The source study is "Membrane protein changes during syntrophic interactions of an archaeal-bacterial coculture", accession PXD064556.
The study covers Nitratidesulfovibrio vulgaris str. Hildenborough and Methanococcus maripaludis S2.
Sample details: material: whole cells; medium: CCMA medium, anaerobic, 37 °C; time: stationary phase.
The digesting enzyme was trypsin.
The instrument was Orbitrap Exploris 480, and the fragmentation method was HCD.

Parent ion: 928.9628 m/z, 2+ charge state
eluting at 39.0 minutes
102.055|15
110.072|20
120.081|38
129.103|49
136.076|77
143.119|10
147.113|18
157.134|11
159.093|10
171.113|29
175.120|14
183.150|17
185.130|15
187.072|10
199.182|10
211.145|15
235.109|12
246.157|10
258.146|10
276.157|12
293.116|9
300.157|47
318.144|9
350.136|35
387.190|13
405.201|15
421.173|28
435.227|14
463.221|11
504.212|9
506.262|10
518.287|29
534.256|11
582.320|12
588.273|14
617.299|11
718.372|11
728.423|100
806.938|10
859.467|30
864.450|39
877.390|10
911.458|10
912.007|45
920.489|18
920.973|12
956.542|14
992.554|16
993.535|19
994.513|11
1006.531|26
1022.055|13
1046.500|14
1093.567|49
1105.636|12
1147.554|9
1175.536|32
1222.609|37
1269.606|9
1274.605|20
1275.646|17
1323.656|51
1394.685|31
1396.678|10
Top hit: IGEYATESFMPILEEK
Confidence: confident
PTMs: none; Formula: C84H129N17O28S; Cleavages seen: 13 of 15; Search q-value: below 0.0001; From protein: Peptide chain release factor subunit 1 (prf1, P61731); Location: 201-216; Protein's organism: Methanococcus maripaludis; Measured neutral mass: 1855.911 Da; Residues whose order the peaks leave open: I1-G2, P11-I12
Peak labels:
mz,ion
728.423,y6+
136.076,immonium Y
1323.656,y11+
129.103,y1-H2O+
1093.567,y9+
300.157,b3+
120.081,immonium F
1222.609,y10+
350.136,internal GEY
1394.685,y12+
859.467,y7+
518.287,y4+
171.113,b2+
421.173,internal GEYA
1006.531,y8+
147.113,y1+
183.150,internal PI-CO
405.201,y3+
102.055,immonium E
211.145,internal PI
435.227,a4+
387.190,y3-H2O+
235.109,internal YA
582.320,internal PILEE
276.157,y2+
463.221,b4+
534.256,b5+
617.299,b6-H2O+
187.072,internal GE
143.119,a2+
258.146,y2-H2O+
506.262,a5+
293.116,internal EY